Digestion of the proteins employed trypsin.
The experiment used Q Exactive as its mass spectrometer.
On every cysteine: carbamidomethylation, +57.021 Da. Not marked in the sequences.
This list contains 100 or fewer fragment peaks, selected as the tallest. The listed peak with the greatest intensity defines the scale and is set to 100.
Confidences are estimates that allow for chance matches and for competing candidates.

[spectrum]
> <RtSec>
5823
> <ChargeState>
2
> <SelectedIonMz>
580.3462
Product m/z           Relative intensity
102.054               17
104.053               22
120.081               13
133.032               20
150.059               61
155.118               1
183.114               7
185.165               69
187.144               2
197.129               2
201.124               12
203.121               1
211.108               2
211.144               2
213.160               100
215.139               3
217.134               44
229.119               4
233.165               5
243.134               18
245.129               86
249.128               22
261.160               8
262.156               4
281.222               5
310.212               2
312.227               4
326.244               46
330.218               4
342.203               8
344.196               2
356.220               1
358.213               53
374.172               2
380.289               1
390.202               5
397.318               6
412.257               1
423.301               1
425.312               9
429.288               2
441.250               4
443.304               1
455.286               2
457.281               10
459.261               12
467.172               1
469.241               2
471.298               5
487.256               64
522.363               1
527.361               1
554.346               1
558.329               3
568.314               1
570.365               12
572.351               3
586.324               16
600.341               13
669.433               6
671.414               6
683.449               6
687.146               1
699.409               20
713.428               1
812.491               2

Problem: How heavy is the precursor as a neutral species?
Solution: Evaluating 2 × (m/z − 1.00728) gives 1158.678 Da.

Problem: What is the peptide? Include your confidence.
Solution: LVLVPFLEVM
Match confidence: 90%
Other possibilities: LVIVPFLEVM (10%)
The I/L forms fit the peaks equally well.

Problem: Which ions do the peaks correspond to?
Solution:
- immonium E, 102.054
- immonium M, 104.053
- immonium F, 120.081
- y1, 150.059
- a2, 185.165
- int(VP), 197.129
- int(EV-CO), 201.124
- int(EV-H2O), 211.108
- b2, 213.160
- int(LE-CO), 215.139
- int(PF-CO), 217.134
- int(EV), 229.119
- int(FL-CO), 233.165
- int(LE), 243.134
- int(PF), 245.129
- y2, 249.128
- int(FL), 261.160
- int(LVP), 310.212
- int(VLV), 312.227
- b3, 326.244
- int(LEV), 342.203
- int(VPF), 344.196
- int(PFL), 358.213
- int(FLE), 390.202
- a4, 397.318
- b4, 425.312
- int(LVPF), 457.281
- int(PFLE), 487.256
- b5, 522.363
- int(PFLEV), 586.324
- b6, 669.433

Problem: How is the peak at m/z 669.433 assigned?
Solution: mz=669.433; ion=b6; description=the first 6 residues (LVLVPF), charge 1+

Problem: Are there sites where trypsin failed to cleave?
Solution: It has none.

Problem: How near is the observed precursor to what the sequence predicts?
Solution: Error +4.8 ppm vs. calculated m/z 580.3434.

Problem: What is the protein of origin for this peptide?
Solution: Arginine--tRNA ligase (argS, A0AAE6IVN8, Treponema phagedenis), residues 581 to 590 (not unique: other genes encoding it, 1).